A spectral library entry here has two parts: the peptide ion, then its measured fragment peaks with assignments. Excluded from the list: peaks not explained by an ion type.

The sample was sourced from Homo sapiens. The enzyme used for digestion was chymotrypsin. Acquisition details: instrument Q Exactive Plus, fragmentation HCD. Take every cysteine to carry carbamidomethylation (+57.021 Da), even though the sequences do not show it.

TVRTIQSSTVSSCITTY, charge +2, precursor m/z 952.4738
133.043,0.268 [imm(C(cam))];
136.075,0.109 [imm(Y)];
173.129,0.104 [a2];
175.107,0.206 [int(TT-28)];
182.081,0.283 [y1];
185.092,0.239 [int(TT-18)];
201.123,0.090 [b2];
203.102,0.663 [int(TT)];
215.138,0.068 [int(TI)];
246.127,0.072 [int(CI-28)];
248.069,0.146 [int(SC)];
265.117,0.134 [y2-18];
274.121,0.119 [int(CI)];
283.128,0.677 [y2];
317.091,0.109 [int(SSC-18)];
335.100,0.187 [int(SSC)];
357.223,0.132 [b3];
375.171,0.116 [int(CIT)];
384.175,0.168 [y3];
448.183,0.093 [int(SSCI)];
478.760,0.166 [b9-18^2];
487.761,0.087 [b9^2];
528.294,0.443 [b10-18^2];
571.355,0.137 [b5];
571.808,0.156 [b11-18^2];
580.814,0.273 [b11^2];
615.323,0.097 [b12-18^2];
695.336,0.136 [b13-18^2];
699.417,0.446 [b6];
704.354,0.065 [b13^2];
760.888,0.093 [b14^2];
786.436,0.152 [b7];
811.405,0.167 [b15^2];
852.923,0.130 [b16-18^2];
873.470,0.261 [b8];
946.525,0.085 [a9];
956.500,0.109 [b9-18];
974.526,0.332 [b9];
1055.564,0.068 [b10-18];
1073.594,1.000 [b10];
1160.624,0.476 [b11];
1247.660,0.377 [b12];
1407.687,0.372 [b13];
1492.769,0.380 [a14];
1520.764,0.603 [b14];
1621.789,0.213 [b15]
Match probability: 99%

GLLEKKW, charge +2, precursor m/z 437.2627
102.055,0.053 [imm(E)];
143.118,1.000 [a2];
159.091,0.352 [imm(W)];
171.113,0.258 [b2];
205.097,0.129 [y1];
284.197,0.072 [b3];
333.192,0.250 [y2];
352.209,0.318 [y5^2];
368.226,0.026 [int(EKK-18)];
371.229,0.057 [int(LEK)];
386.239,0.098 [int(EKK)];
408.752,0.091 [y6^2];
413.235,0.030 [b4];
428.262,0.101 [p-18^2];
461.286,0.183 [y3];
499.325,0.107 [int(LEKK)];
572.314,0.089 [y4-18];
590.329,0.235 [y4];
669.433,0.036 [b6];
685.404,0.030 [y5-18];
703.411,0.304 [y5]
Match probability: 99%